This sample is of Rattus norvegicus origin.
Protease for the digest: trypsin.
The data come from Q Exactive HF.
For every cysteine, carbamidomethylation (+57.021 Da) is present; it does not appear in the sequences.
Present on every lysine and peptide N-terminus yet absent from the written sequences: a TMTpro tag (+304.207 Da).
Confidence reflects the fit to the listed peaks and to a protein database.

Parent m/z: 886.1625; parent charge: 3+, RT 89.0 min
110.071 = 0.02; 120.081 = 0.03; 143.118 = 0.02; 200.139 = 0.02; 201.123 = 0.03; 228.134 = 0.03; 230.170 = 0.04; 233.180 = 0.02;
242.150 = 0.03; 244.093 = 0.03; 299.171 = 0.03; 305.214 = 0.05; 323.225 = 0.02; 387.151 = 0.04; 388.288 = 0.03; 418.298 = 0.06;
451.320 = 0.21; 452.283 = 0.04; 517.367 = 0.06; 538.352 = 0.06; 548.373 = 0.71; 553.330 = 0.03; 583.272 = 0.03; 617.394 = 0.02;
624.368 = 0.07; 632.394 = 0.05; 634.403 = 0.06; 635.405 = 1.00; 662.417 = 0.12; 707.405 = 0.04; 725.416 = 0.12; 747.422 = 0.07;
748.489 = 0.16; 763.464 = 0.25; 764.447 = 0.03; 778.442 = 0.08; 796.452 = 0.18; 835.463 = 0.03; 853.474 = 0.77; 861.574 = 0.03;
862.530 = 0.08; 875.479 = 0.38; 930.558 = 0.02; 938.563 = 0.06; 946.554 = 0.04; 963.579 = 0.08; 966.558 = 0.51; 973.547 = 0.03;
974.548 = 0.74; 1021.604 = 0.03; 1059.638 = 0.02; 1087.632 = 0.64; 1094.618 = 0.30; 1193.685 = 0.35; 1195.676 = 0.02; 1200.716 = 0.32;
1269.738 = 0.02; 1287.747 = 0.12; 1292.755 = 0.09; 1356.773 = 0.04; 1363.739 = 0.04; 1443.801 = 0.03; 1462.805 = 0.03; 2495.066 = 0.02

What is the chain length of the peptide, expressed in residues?
The peptide is 19 residues long.

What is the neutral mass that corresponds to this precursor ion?
2655.466 Da, which is the difference m/z − 1.00728 multiplied by 3.

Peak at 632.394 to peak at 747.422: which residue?
The gap amounts to 115.028; the matching residue is aspartate (D) at residue mass 115.027.

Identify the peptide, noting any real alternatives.
IVDDQVILSSSSSCLLPSK
Assignment confidence: 0.99
Not ruled out: none

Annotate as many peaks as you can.
200.139 internal QV-CO | 201.123 internal LS | 228.134 internal QV | 244.093 internal DQ | 305.214 intact tag | 418.298 b1 | 451.320 y1 | 517.367 b2 | 538.352 y2 | 617.394 y3-H2O | 632.394 b3 | 635.405 y3 | 747.422 b4 | 748.489 y4 | 861.574 y5 | 875.479 b5 | 946.554 a6 | 974.548 b6 | 1021.604 y6 | 1059.638 a7 | 1087.632 b7 | 1195.676 y8 | 1200.716 b8 | 1269.738 b9-H2O | 1287.747 b9 | 1356.773 b10-H2O | 1443.801 b11-H2O

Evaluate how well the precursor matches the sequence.
The calculated m/z equals 886.1623; accordingly, the error equals +0.2 ppm.

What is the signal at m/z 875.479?
At m/z 875.479 the ion is b5, which denotes the first 5 residues (IVDDQ), charge 1+.

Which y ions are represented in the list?
y1, y2, y3, y4, y5, y6 and y8.